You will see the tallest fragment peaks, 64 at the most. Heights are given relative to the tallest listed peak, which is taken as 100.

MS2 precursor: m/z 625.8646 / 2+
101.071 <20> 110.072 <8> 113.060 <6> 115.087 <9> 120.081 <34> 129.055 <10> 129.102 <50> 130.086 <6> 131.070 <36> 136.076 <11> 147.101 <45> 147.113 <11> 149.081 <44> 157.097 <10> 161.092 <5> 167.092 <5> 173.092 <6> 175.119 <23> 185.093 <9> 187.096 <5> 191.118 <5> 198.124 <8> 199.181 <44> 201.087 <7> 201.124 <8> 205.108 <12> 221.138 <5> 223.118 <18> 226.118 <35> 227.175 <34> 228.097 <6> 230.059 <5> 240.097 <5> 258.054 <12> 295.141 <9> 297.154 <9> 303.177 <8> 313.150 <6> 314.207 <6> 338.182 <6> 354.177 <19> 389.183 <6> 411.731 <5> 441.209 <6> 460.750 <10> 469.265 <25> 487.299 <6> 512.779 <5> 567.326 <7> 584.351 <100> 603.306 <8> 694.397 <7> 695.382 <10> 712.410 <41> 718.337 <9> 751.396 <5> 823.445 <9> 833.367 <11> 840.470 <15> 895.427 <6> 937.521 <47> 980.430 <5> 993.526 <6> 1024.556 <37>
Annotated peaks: 175.119 (y1); 303.177 (y2); 487.299 (y4); 584.351 (y5); 712.410 (y6); 840.470 (y7); 937.521 (y8); 469.265 (y8²⁺); 1024.556 (y9); 512.779 (y9²⁺); 227.175 (b2); 314.207 (b3); 567.326 (y5-NH3); 695.382 (y6-NH3); 823.445 (y7-NH3); 460.750 (y8-NH3²⁺); 199.181 (a2); 157.097 (int. SP-CO); 185.093 (int. SP); 198.124 (int. PQ-CO); 201.124 (int. LS); 226.118 (int. PQ); 295.141 (int. SPQ-H2O); 297.154 (int. QPA); 313.150 (int. SPQ); 354.177 (int. PQQ); 441.209 (int. SPQQ); 101.071 (immonium Q)
Likeliest peptide: LLSPQQPALQR
Confidence in the match: near certain, 99%
Alternatives: none
Modified residues: none
Monoisotopic mass: 1249.7143 Da
Error: +0.3 ppm
Explained intensity: 56%
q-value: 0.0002
Protein: Myocyte-specific enhancer factor 2D (MEF2D, Q14814)
Protein positions: 178-188
Taxon: Homo sapiens
Neutral mass: 1249.715 Da
Stretches of unproven order: A8-L9

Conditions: Species sampled: Homo sapiens. The sample: strain: Fujioka; material: cultured cells, crosslinked nuclear lysate; clinical group: acute myeloid leukemia; treatment: FOXC1 antibody pull-down; extract: RIME immunoprecipitate. enzyme=trypsin. Precursors were fragmented using HCD; instrument: Q Exactive.